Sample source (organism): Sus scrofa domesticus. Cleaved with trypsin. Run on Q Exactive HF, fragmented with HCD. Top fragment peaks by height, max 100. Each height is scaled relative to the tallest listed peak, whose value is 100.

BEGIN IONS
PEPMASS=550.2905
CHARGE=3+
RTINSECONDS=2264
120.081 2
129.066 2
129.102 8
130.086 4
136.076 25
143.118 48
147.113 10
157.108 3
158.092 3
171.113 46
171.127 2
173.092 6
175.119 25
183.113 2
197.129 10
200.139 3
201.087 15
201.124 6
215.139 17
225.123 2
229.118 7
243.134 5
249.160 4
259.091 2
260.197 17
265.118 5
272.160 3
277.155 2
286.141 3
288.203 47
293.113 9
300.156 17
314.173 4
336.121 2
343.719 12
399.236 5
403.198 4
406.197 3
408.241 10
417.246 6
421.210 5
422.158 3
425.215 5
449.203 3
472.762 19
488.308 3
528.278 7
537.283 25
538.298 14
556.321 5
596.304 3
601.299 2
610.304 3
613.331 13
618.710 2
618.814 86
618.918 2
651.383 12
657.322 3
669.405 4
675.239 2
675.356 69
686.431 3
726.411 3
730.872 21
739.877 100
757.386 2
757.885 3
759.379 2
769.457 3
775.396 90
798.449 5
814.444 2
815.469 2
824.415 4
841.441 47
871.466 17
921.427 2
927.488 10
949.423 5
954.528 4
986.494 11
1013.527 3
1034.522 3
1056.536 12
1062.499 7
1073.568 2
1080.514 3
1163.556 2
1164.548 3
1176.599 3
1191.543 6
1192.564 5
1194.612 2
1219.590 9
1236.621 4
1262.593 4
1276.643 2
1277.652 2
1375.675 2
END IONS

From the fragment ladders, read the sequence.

With m/z 550.2905 and charge 3+, the precursor has a neutral mass of 1647.850 Da.

y-ion ladder, read starting at the C-terminus, from H2O plus a proton (19.018):
y1 175.119: +156.101 = R
y2 288.203: +113.084 = L/I
y3 417.246: +129.043 = E
y5 686.431: +269.185 = a gap, perhaps L/I + R
y6 815.469: +129.038 = E
y8 1073.568: +258.099 = perhaps E + E
y9 1236.621: +163.053 = Y
Delta mass, final y ion to intact peptide (MH+): 412.24 = residues not identified by this step

b ladder, read from the N-terminal end, beginning with a proton (1.007):
b2 171.113: +170.106 = a gap, perhaps A + V, or G + L/I
b3 300.156: +129.043 = E

The complement of y 1236.621 lies 113.09 from b 300.156: L/I

The steps fix [170.106 Da]ELY[258.099 Da]E[269.185 Da]ELR, where a mass stands for residues that they leave open. I and L are not distinguished.

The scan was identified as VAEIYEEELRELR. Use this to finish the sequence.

VA weighs 170.106, for the gap of 170.106.
EE weighs 258.085, for the gap of 258.099.
LR weighs 269.185, for the gap of 269.185.
The whole peptide comes to 1647.847 Da, against 1647.850 measured.

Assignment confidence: 99%
Peaks accounted for: y11++ 739.877, y12++ 775.396, y9++ 618.814, y10++ 675.356, a2 143.118, y2 288.203, b2 171.113, y1 175.119, Y immonium 136.076, y8++ 537.283, y11-H2O++ 730.872, y7++ 472.762, b3 300.156, internal EI-CO 215.139, internal AE 201.087, y8-NH3 1056.536, y5++ 343.719, y7-NH3 927.488, y6++ 408.241, y9-NH3 1219.590, internal YE 293.113, y8-H2O++ 528.278, y3 417.246, internal AE-CO 173.092, internal YE-CO 265.118, y4-NH3 556.321, y6-NH3 798.449, y3-H2O 399.236, internal EI 243.134, y5-NH3 669.405, internal AEI 314.173, internal IY-CO 249.160, y9 1236.621, y5 686.431, a3 272.160, y1-NH3 158.092, internal EIY 406.197, y1-H2O 157.108, y9-NH3++ 610.304, internal YEE 422.158, internal IY 277.155, y8 1073.568, internal EE 259.091, internal EI-H2O 225.123, y6 815.469